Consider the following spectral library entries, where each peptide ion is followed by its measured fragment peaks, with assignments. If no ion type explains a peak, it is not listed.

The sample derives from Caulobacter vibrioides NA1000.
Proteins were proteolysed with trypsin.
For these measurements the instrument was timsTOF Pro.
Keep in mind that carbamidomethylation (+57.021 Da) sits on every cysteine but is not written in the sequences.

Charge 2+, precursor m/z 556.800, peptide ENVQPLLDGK
> (226.0811,62) b2-H2O
> (244.0907,49) b2
> (301.1529,21) y3-H2O
> (319.1610,87) y3
> (324.2263,17) internal-PLL
> (325.1470,108) b3-H2O
> (326.1329,44) b3-NH3
> (343.1587,68) b3
> (414.2351,31) y4-H2O
> (432.2449,120) y4
> (439.2567,100) internal-PLLD
> (453.2132,31) b4-H2O
> (496.2800,58) internal-PLLDG
> (545.3325,63) y5
> (548.2938,33) parent-NH3(2+)
> (624.3687,47) y6-H2O
> (642.3813,1000) y6
> (752.4185,396) y7-H2O
> (770.4362,114) y7
> (869.5120,114) y8
Probability: 99%

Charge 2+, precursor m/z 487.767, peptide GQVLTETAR
> (285.1548,41) b3
> (330.1786,67) y3-NH3
> (336.6837,25) y6-H2O(2+)
> (347.2044,128) y3
> (459.2619,62) y8(2+)
> (476.2478,120) y4
> (559.2833,120) y5-H2O
> (560.2618,30) y5-NH3
> (577.2946,820) y5
> (672.3708,106) y6-H2O
> (673.3511,37) y6-NH3
> (690.3781,1000) y6
> (771.4361,71) y7-H2O
> (789.4470,710) y7
> (899.4960,141) y8-H2O
Probability: 99%

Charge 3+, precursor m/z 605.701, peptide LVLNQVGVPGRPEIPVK
> (213.1571,53) b2
> (228.1357,50) internal-LN
> (327.2019,45) internal-VLN
> (343.2294,243) y3
> (356.1941,142) internal-LNQ
> (455.2589,128) internal-VLNQ
> (456.3186,106) y4
> (551.3231,74) b5-NH3
> (568.3475,50) b5
> (600.0231,41) parent-NH3(3+)
> (650.3589,139) internal-PGRPEI
> (688.4084,146) y13(2+)
> (736.9161,76) y14-NH3(2+)
> (792.9648,54) y15-H2O(2+)
> (793.4559,65) y15-NH3(2+)
> (974.5786,51) y9-H2O
> (992.5873,1000) y9
> (1091.6492,58) y10
> (1148.6763,745) y11
> (1247.7491,534) y12
> (1359.7877,203) b13
> (1455.8116,86) b14-NH3
> (1489.8492,554) y14
> (1602.9338,460) y15
Probability: 99%

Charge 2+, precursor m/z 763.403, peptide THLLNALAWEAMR
> (239.1136,202) b2
> (251.1510,19) internal-HL
> (289.1332,18) y2-NH3
> (334.1884,19) b3-H2O
> (352.1989,368) b3
> (360.1677,22) y3-NH3
> (377.1955,54) y3
> (437.2878,19) a4
> (465.2812,120) b4
> (489.2151,12) y4-NH3
> (506.2388,42) y4
> (551.3331,11) a5
> (562.2986,16) b5-NH3
> (579.3259,67) b5
> (622.3693,12) a6
> (633.3445,21) b6-NH3
> (650.3642,108) b6
> (692.3184,129) y5
> (745.4236,40) b7-H2O
> (806.4836,15) a8
> (817.4595,17) b8-NH3
> (834.4782,51) b8
> (876.4390,63) y7
> (947.4733,131) y8
> (1061.5226,205) y9
> (1174.6046,94) y10
> (1287.6910,141) y11
> (1424.7533,112) y12
> (1525.7937,1000) parent
Probability: 99%